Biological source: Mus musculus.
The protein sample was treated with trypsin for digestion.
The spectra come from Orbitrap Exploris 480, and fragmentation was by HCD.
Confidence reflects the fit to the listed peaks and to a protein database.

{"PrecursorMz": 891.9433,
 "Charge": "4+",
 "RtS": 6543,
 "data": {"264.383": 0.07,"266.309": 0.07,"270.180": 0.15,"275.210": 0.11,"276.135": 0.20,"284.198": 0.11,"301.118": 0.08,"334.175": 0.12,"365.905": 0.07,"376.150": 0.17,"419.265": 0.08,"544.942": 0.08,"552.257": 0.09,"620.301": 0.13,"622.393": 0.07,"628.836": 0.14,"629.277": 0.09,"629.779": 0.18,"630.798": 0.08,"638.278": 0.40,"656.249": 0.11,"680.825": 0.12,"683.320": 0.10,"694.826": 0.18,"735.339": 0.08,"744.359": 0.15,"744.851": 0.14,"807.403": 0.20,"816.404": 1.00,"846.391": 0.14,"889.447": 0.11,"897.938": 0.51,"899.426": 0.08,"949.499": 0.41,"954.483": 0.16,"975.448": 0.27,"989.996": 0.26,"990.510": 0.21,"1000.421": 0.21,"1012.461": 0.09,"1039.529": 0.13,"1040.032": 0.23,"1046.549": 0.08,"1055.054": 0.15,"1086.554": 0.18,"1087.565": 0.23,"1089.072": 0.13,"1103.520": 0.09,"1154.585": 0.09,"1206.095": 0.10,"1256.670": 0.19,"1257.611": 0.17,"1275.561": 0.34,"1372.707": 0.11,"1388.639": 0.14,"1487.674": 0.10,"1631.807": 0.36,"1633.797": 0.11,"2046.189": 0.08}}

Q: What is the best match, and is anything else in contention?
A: FQTKDPEEQGDIVVALYPYDGIHPDDLSFKK (99%)

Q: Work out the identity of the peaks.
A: 275.21 is y2; 622.39 is y5; 949.50 is y8; 1086.55 is y9; 1256.67 is y11; 628.84 is y11++; 1631.81 is y14; 816.40 is y14++; 897.94 is y15++; 954.48 is y16++; 990.00 is y17++; 1039.53 is y18++; 1089.07 is y19++; 276.14 is b2; 620.30 is b5; 846.39 is b7; 975.45 is b8; 1103.52 is b9; 552.26 is b9++; 1275.56 is b11; 638.28 is b11++; 1388.64 is b12; 694.83 is b12++; 1487.67 is b13; 744.36 is b13++; 807.40 is y14-H2O++; 629.28 is b11-H2O++; 735.34 is b13-H2O++; 270.18 is int VVA; 284.20 is int VAL; 376.15 is int PYD; 656.25 is int PEEQGD; 683.32 is int PYDGIH; 1040.03 is y18++ iso1; 1087.57 is y9 iso1

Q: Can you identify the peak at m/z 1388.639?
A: The peak at m/z 1388.639 comes from b12, that is, the first 12 residues (FQTKDPEEQGDI), charge 1+.

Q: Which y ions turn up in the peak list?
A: y2, y5, y8, y9, y11, y14, y15, y16, y17, y18 and y19.

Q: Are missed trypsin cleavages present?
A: Number missed: 2, directly after K4 and K30.